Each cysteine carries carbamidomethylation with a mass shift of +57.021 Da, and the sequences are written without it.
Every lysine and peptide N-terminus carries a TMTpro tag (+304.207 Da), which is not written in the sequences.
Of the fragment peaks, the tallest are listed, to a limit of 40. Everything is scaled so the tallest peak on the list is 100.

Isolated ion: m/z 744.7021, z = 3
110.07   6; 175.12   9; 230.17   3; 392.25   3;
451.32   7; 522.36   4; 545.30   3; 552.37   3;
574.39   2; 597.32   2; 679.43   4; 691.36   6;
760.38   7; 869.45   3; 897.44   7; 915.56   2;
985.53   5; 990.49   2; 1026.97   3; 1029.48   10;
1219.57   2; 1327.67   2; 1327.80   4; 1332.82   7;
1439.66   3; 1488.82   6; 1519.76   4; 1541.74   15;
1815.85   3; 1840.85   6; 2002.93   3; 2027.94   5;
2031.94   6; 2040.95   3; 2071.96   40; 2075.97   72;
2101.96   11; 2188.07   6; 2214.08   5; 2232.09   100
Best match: SPSDSSTASTPITEQIER, carrying a sodium ion in place of a proton (+21.982 Da) at an undetermined site, probability 0.40 / none of these, probability 0.60
Observed mass: 2231.084 Da
Identified fragments: y1+ (175.12), y4+ (545.30), y8+ (985.53), y14+ (1519.76), y14++ (760.38), y17+ (1840.85), b1+ (392.25), b15+ (1815.85), y12-H2O+ (1327.67), b17-NH3+ (2040.95), precursor+ (2232.09)

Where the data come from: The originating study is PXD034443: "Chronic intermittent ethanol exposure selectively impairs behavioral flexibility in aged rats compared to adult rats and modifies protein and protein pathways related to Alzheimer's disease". The sample derives from Rattus norvegicus. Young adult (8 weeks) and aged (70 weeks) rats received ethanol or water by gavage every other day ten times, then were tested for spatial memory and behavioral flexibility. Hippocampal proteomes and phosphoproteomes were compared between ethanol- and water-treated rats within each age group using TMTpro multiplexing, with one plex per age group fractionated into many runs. Conditions of this sample: material: hippocampus; time: young adult (8 weeks old at start); tmt mix: ethanol gavage and water gavage rats; fraction: 10. The digesting enzyme was trypsin. Instrument: Q Exactive HF.